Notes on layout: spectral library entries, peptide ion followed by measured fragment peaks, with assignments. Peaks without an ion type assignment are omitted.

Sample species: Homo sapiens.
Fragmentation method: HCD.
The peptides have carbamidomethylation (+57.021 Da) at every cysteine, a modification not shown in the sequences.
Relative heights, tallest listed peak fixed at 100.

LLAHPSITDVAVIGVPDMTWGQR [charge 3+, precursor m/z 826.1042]
[171.112,3%] "int VA"
[175.119,3%] "y1"
[185.164,2%] "int VI-CO"
[213.087,4%] "int PD"
[213.159,2%] "int VI"
[270.182,3%] "int VAV"
[344.125,1%] "int PDM"
[360.199,4%] "y3"
[435.271,2%] "b4"
[474.760,7%] "b9++"
[495.727,20%] "y8++"
[524.295,16%] "b10++"
[545.261,2%] "y9++"
[559.814,28%] "b11++"
[609.348,14%] "b12++"
[647.325,5%] "y5"
[665.890,2%] "b13++"
[694.398,3%] "b14++"
[732.443,2%] "b7"
[778.366,19%] "y6"
[833.486,2%] "b8"
[893.392,6%] "y7"
[948.515,14%] "b9"
[973.417,3%] "y8-NH3"
[990.445,100%] "y8"
[1047.582,9%] "b10"
[1089.515,7%] "y9"
[1118.620,41%] "b11"
[1146.535,31%] "y10"
[1217.688,21%] "b12"
[1259.624,7%] "y11"
[1330.766,2%] "b13"
[1387.799,5%] "b14"
[1486.849,3%] "b15"
Probability correct: 99%

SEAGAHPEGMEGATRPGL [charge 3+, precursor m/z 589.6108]
[110.072,37%] "immonium H"
[155.082,4%] "int PG"
[189.087,100%] "a2"
[217.082,85%] "b2"
[227.103,6%] "int PE"
[235.118,7%] "int HP"
[266.124,14%] "int GAH"
[284.124,6%] "int PEG"
[286.176,26%] "y3"
[288.118,7%] "b3"
[337.162,48%] "int AGAH"
[442.276,12%] "y4"
[525.241,7%] "a6"
[543.324,33%] "y5"
[553.237,10%] "b6"
[607.797,8%] "y12++"
[614.360,15%] "y6"
[667.318,9%] "y13-H2O++"
[671.383,83%] "y7"
[676.327,9%] "y13++"
[676.825,10%] "y13++ isotope"
[740.353,21%] "y15++"
[740.854,24%] "y15++ isotope"
[766.866,12%] "y16-H2O++"
[775.871,97%] "y16++"
[782.411,6%] "y8-H2O"
[800.428,30%] "y8"
[836.351,10%] "b9"
[967.399,9%] "b10"
[988.485,13%] "y10"
[1117.530,10%] "y11"
[1196.578,7%] "y12-H2O"
[1214.584,76%] "y12"
Probability correct: 99%

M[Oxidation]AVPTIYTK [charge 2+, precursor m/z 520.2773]
[136.076,5%] "immonium Y"
[147.113,4%] "y1"
[155.081,5%] "b2-CH4SO"
[191.085,20%] "a2"
[219.080,40%] "b2"
[248.161,9%] "y2"
[254.150,24%] "b3-CH4SO"
[294.181,7%] "int PTI-H2O"
[312.192,7%] "int PTI"
[318.148,54%] "b3"
[361.707,8%] "y6++"
[411.222,16%] "y3"
[475.254,7%] "int PTIY"
[488.279,12%] "precursor-CH4SO++"
[524.309,5%] "y4"
[576.300,5%] "int PTIYT"
[625.355,5%] "y5"
[704.394,7%] "y6-H2O"
[722.408,100%] "y6"
[821.479,14%] "y7"
[892.515,4%] "y8"
Probability correct: 99%